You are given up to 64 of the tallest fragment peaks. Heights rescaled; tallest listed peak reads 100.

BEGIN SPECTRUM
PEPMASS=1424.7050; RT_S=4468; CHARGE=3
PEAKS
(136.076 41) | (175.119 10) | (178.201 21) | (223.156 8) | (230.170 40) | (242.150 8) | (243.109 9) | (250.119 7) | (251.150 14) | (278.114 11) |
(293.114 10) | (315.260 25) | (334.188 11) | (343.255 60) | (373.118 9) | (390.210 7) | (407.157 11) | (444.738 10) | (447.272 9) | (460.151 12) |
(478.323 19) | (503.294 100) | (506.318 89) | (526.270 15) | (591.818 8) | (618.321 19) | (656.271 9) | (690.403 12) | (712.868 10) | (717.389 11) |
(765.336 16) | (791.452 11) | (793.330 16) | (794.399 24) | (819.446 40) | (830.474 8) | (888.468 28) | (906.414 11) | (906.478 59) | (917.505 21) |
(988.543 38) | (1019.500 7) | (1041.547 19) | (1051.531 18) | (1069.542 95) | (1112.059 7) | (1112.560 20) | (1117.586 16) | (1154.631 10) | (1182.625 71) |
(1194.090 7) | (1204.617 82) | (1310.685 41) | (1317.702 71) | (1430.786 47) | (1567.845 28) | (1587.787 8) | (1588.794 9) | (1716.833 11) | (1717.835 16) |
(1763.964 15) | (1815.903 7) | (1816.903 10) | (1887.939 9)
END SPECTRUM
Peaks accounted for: y1 175.119 | y3 390.210 | y4 503.294 | y5 618.321 | y6 717.389 | y7 830.474 | y8 917.505 | y9 988.543 | y10 1117.586 | y11 1204.617 | y12 1317.702 | y13 1430.786 | y14 1567.845 | y16 1763.964 | y20^2 1112.059 | b1 343.255 | b2 506.318 | b4 690.403 | b5 819.446 | b6 906.478 | b7 1069.542 | b8 1182.625 | b9 1310.685 | b11 1587.787 | b12 1716.833 | b13 1815.903 | b6-18 888.468 | b7-18 1051.531 | a1 315.260 | a2 478.323 | a5 791.452 | a7 1041.547 | a8 1154.631 | int. HL-28 223.156 | int. LQ 242.150 | int. QN 243.109 | int. NY-28 250.119 | int. HL 251.150 | int. NY 278.114 | int. YE 293.114 | int. PVH 334.188 | int. PDC[+57.0215] 373.118 | int. NYE 407.157 | int. PVHL 447.272 | int. PDC[+57.0215]S 460.151 | int. PDC[+57.0215]SPV 656.271 | Y immonium 136.076 | cleaved tag 230.170 | b11 iso1 1588.794 | b12 iso1 1717.835 | b13 iso1 1816.903
Shortlist:
* [+229.1629]-LYPSESYLQNYEVAYPDC[+57.0215]SPVHLISEASLVDLNTR (confident)
PTMs: a TMT 6/10/11-plex tag on the N-terminus and carbamidomethylation on C18
Elemental formula: C188[13C]4H292N45[15N]O62S
Source protein: Mitochondrial amidoxime reducing component 2 (Mtarc2, Q922Q1)
Position in protein: 194-228
Protein's organism: Mus musculus
Observed mass: 4271.093 Da
Residues the ladder does not order: P3-S4, N10-Y11, A14-Y15, P16-S19, P20-V21, N33-T34

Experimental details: The biological source of the sample is Mus musculus. Study of how liver-specific loss of the biotin ligase Hlcs, which removes all biotin-dependent carboxylation, changes the liver proteome. Livers of 24 h fasted Hlcs floxed mice injected with eGFP (control) or iCre virus were pooled in one TMT 10-plex set and fractionated into 24 fractions. Sample conditions: run type: fraction series; material: liver; genotype: Hlcs floxed; time: 24 h fasted; tmt mix: eGFP-injected control and iCre-injected Hlcs liver knockout; fraction: 4. Digestion protease: trypsin. Instrument = Orbitrap Fusion Lumos; fragmentation = HCD.